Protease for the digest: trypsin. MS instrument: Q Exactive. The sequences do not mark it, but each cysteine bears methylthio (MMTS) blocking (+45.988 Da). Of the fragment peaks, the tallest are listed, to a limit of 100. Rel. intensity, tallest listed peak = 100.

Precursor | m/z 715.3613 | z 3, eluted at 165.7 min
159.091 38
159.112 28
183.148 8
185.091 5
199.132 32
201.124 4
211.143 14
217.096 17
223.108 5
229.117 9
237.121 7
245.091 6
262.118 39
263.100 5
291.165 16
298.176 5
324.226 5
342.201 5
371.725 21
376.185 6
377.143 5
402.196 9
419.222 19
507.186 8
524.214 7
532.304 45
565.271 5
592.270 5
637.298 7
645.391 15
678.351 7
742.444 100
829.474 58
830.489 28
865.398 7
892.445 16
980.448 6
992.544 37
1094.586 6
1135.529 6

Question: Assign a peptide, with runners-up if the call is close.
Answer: FNFDLLDWTYSPIIQSGK (firm)

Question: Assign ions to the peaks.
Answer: 159.09 imm W; 183.15 internal PI-CO; 185.09 internal SP; 201.12 internal DL-CO; 211.14 internal PI; 229.12 internal DL; 245.09 b2-NH3; 262.12 b2; 263.10 internal FD; 291.17 y3; 298.18 internal SPI; 324.23 internal PII; 342.20 internal DLL; 371.73 y7++; 376.19 internal FDL; 377.14 internal NFD; 402.20 y4-NH3; 419.22 y4; 507.19 b4-NH3; 524.21 b4; 532.30 y5; 637.30 b5; 645.39 y6; 742.44 y7; 829.47 y8; 865.40 b7; 992.54 y9